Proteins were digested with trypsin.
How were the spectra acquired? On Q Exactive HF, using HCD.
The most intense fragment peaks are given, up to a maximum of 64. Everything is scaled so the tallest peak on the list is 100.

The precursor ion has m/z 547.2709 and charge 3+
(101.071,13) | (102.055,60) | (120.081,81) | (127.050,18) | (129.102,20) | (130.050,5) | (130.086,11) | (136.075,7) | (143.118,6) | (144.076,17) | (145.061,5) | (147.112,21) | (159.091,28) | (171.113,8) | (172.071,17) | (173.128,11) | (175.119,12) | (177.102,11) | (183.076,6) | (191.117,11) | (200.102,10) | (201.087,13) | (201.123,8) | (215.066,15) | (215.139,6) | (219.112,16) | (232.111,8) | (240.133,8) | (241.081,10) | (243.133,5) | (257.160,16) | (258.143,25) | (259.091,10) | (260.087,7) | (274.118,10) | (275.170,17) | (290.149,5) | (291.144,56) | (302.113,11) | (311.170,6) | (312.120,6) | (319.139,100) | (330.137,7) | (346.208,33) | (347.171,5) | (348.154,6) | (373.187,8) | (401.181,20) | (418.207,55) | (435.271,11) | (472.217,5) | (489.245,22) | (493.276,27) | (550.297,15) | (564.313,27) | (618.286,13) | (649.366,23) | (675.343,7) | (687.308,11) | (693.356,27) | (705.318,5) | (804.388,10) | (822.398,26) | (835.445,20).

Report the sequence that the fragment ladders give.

The precursor m/z of 547.2709 at charge 3+ translates to a neutral mass of 1638.791 Da.

y series read C-terminus first; origin at water plus a proton (19.018):
y1 147.112: +128.094 = K
y2 275.170: +128.058 = Q
y3 346.208: +71.038 = A
y4 493.276: +147.068 = F
y5 564.313: +71.037 = A
y6 693.356: +129.043 = E
y7 822.398: +129.042 = E
From: last y ion; to: whole peptide (MH+); difference: 817.40 = an open gap

Stepping through the b ions from the N-terminus, beginning from a proton (1.007):
b1 172.071: +171.064 = N with the terminal +57.02
b2 319.139: +147.068 = F
b3 418.207: +99.068 = V
b4 489.245: +71.038 = A
b5 618.286: +129.041 = E
b6 705.318: +87.032 = S

Given the precursor mass, the b ion at 705.318 and the y ion at 822.398 break bonds that are 113.09 apart: L/I

We match the spectrum to (+57.02)-NFVAESIEEAFAQK, calculated mass 1638.789 Da. The ladders do not distinguish L from I.

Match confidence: good, 85%
Labelled peaks: 101.071 immonium Q, 102.055 immonium E, 120.081 immonium F, 129.102 y1-H2O, 130.086 y1-NH3, 143.118 internal VA-CO, 144.076 a1, 147.112 y1, 171.113 internal VA, 172.071 b1, 173.128 internal SI-CO, 183.076 internal AE-H2O, 191.117 internal AF-CO, 200.102 internal AQ, 201.087 internal AE, 201.123 internal SI, 215.139 internal IE-CO, 219.112 internal AF, 241.081 internal EE-H2O, 243.133 internal IE, 257.160 y2-H2O, 258.143 y2-NH3, 259.091 internal EE, 275.170 y2, 290.149 internal AFA, 291.144 a2, 302.113 b2-NH3, 319.139 b2, 346.208 y3, 347.171 internal FAQ, 348.154 internal EAF, 401.181 b3-NH3, 418.207 b3, 472.217 b4-NH3, 489.245 b4, 493.276 y4, 564.313 y5, 618.286 b5, 675.343 y6-H2O, 687.308 b6-H2O, 693.356 y6, 705.318 b6, 804.388 y7-H2O, 822.398 y7